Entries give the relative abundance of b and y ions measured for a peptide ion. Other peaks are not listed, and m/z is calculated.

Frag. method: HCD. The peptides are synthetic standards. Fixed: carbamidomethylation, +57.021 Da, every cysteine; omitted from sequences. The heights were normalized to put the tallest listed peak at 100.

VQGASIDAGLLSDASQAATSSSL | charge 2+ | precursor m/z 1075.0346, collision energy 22
219.134	20	y2
306.166	34	y3
356.193	16	b4
393.198	59	y4
494.246	67	y5
556.309	27	b6
565.283	41	y6
636.320	46	y7
671.336	45	b7
742.373	53	b8
764.378	35	y8
851.411	36	y9
912.479	84	b10
922.448	22	y10
1025.563	100	b11
1037.475	18	y11
1112.595	29	b12
1124.507	90	y12
1227.622	31	b13
1237.591	59	y13
1298.659	46	b14
1407.696	35	y15
1478.733	19	y16
1513.749	39	b16
1593.760	23	y17
1655.823	63	b18
1756.871	38	b19

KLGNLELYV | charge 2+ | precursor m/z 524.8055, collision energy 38
118.086	96	y1
242.186	9	b2
281.150	88	y2
299.208	7	b3
413.251	19	b4
526.335	50	b5
655.377	100	b6
768.461	82	b7
931.525	10	b8

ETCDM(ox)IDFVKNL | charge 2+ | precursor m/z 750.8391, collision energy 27
132.102	5	y1
231.098	8	b2
246.145	43	y2
374.240	100	y3
391.128	4	b3
473.308	25	y4
506.155	3	b4
620.377	19	y5
628.270	1	b10++
635.794	15	y10++
653.191	7	b5
685.292	3	b11++
735.404	32	y6
766.275	6	b6
848.488	15	y7
881.302	7	b7
995.523	9	y8
1028.370	9	b8
1110.550	12	y9
1127.438	13	b9
1255.533	2	b10
1270.581	12	y10
1369.576	1	b11

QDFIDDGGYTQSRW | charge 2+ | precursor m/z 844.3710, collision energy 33
205.097	5	y1
244.093	74	b2
361.198	7	y2
391.161	71	b3
448.230	22	y3
504.245	2	b4
576.289	14	y4
619.272	2	b5
677.337	30	y5
734.299	1	b6
742.326	5	b13++
840.400	15	y6
897.421	20	y7
954.443	89	y8
1069.470	53	y9
1112.453	1	b10
1184.497	100	y10
1297.581	31	y11
1444.649	17	y12
1559.676	6	y13

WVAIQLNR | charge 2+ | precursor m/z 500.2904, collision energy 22
175.119	1	y1
286.155	39	b2
289.162	3	y2
357.192	10	b3
357.716	2	y6++
402.246	4	y3
470.276	4	b4
530.305	14	y4
598.335	2	b5
643.389	15	y5
714.426	100	y6
813.494	10	y7

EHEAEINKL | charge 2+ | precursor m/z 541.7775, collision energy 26
132.102	8	y1
260.197	41	y2
267.109	100	b2
298.619	1	b5++
374.240	30	y3
396.151	44	b3
412.183	1	b7++
476.230	45	b8++
477.256	60	y8++
487.324	25	y4
596.231	46	b5
616.366	19	y5
687.404	50	y6
709.315	49	b6
816.446	93	y7
823.358	44	b7
951.453	6	b8